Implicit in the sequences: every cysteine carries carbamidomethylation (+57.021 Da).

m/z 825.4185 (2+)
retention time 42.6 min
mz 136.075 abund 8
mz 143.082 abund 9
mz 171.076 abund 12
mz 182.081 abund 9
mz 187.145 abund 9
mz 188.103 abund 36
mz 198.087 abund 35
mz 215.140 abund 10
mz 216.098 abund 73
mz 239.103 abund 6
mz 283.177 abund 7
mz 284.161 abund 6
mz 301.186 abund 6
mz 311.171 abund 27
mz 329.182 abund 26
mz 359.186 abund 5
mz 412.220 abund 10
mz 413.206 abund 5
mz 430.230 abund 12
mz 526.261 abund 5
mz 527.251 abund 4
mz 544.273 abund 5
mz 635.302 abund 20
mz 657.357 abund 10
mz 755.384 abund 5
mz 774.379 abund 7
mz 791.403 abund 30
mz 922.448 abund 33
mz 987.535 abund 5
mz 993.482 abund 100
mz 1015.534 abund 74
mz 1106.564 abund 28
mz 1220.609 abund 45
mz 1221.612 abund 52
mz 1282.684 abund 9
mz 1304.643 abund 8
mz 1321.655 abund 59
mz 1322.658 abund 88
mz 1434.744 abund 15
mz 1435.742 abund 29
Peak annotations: [(136.075, "imm Y"), (182.081, "y1"), (187.145, "int TL-28"), (188.103, "a2"), (198.087, "b2-18"), (215.140, "int TL"), (216.098, "b2"), (239.103, "y2"), (301.186, "a3"), (311.171, "b3-18"), (329.182, "b3"), (359.186, "int AMR"), (412.220, "b4-18"), (413.206, "b4-17"), (430.230, "b4"), (526.261, "b5-18"), (527.251, "b5-17"), (544.273, "b5"), (635.302, "y6"), (657.357, "b6"), (774.379, "y7-17"), (791.403, "y7"), (922.448, "y8"), (987.535, "a9"), (993.482, "y9"), (1015.534, "b9"), (1106.564, "y10"), (1220.609, "y11"), (1221.612, "y11 M+1"), (1282.684, "b12"), (1321.655, "y12"), (1322.658, "y12 M+1"), (1434.744, "y13")]
Interpretation: NTLTNIAMRPGLEGY
Match probability: 0.99
Molecular formula: C71H116N20O23S
Precursor error: -1.1 ppm
Explained intensity: 92%
Stretches of unproven order: N1-T2, P10-L12

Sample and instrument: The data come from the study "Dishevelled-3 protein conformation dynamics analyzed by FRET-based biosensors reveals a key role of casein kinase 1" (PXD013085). The sample comes from Homo sapiens. The study examines how casein kinase 1 epsilon (CK1ε) controls the conformation of Dishevelled-3 (DVL3) in the Wnt pathway. For mass spectrometry, FLAG-DVL3 was overexpressed in HEK293 cells with or without the studied kinase, immunoprecipitated and gel-separated, and the DVL3 band was analysed for protein identification and phosphosites. FLAG-DVL3 immunoprecipitation from HEK293, SDS-PAGE band excision, trypsin then chymotrypsin digestion; 1/10 analysed directly, rest TiO2 phosphopeptide-enriched; nanoLC C18 65 min gradient, Orbitrap Elite or Fusion Lumos, DDA HCD. The peptides come from proteins digested with trypsin. Fragmentation used: HCD.